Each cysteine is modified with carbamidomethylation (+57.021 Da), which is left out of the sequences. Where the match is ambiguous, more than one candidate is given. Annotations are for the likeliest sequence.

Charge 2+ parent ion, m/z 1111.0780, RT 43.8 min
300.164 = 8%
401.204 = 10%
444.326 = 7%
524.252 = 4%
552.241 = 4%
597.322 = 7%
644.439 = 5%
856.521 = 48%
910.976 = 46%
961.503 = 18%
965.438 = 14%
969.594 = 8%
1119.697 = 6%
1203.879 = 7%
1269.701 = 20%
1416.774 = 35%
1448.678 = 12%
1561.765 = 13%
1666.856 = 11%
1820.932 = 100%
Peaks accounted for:
444.326,y4
644.439,y6
856.521,y8
969.594,y9
1269.701,y12
1416.774,y13
1666.856,y15
1820.932,y17
910.976,y17++
961.503,y18++
401.204,b4
597.322,internal-PDSIAI
Top candidate: DAITPGSYFGNEIPDSIAIIK
ID confidence: 90%
Elemental formula: C101H157N23O33 | Theoretical neutral mass: 2220.1314 Da | Intensity explained: 82% | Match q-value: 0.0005 | Protein match: Gamma-glutamyl peptidase 1 (GGP1, Q9M0A7) | Position in protein: 133-153 | Observed mass: 2220.141 Da

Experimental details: Source species: Arabidopsis thaliana. Strep-Tactin XT affinity purification, SDS-PAGE, 6 gel slices per lane, in-gel trypsin digestion, nanoLC C18 100 min gradient, Q Exactive data-dependent MS/MS. Proteolysis was carried out with trypsin. MS used: Q Exactive.